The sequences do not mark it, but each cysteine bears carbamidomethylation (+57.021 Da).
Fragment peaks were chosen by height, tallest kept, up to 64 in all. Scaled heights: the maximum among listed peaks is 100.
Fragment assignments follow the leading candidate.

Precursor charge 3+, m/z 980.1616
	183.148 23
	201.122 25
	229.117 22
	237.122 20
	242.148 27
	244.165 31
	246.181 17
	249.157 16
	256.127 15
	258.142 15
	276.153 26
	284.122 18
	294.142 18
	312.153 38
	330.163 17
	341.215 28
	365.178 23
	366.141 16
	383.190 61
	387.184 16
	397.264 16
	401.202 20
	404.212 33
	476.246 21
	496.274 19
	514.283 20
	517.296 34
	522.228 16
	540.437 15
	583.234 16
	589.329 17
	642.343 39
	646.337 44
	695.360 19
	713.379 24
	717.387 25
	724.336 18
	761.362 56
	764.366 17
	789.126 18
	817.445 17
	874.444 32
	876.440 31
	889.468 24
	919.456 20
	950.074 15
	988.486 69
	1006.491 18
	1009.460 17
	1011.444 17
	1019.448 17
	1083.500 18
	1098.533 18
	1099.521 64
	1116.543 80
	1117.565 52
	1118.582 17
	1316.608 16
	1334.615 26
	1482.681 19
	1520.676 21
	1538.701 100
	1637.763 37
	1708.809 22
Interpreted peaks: 1538.701 = y12, 1116.543 = y9, 988.486 = y8, 1099.521 = y9-NH3, 383.190 = b4-H2O, 761.362 = y6, 646.337 = y5, 642.343 = b7, 312.153 = b3-H2O, 1637.763 = y13, 517.296 = y4, 404.212 = y3, 874.444 = y7, 876.440 = b9, 341.215 = int(GLAV), 242.148 = int(LQ), 1334.615 = y10, 276.153 = y2, 201.122 = a2, 713.379 = b8, 229.117 = b2, 1708.809 = y14, 1520.676 = y12-H2O, 514.283 = b5, 401.202 = b4, 496.274 = b5-H2O, 695.360 = b8-H2O, 1098.533 = y9-H2O, 330.163 = b3, 1316.608 = y10-H2O, 387.184 = y3-NH3, 366.141 = int(FW[+31.9898]), 522.228 = int(VGFW[+31.9898]), 258.142 = y2-H2O
Peptide: EVTALGAAYLAGLAVGFW[+31.9898]QNLDELQEK, probability 90%
Chemical formula: C133H204N32O43 | Share of listed intensity explained: 65% | Bonds covered: 19 of 26 | Observed mass: 2937.463 Da | Residues the ladder does not order: E1-V2, G6-A7, L10-L13, G16-F17, E26-K27

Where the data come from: Protein cleavage by trypsin. The instrument in this experiment was Orbitrap Fusion Lumos; ions were fragmented by HCD.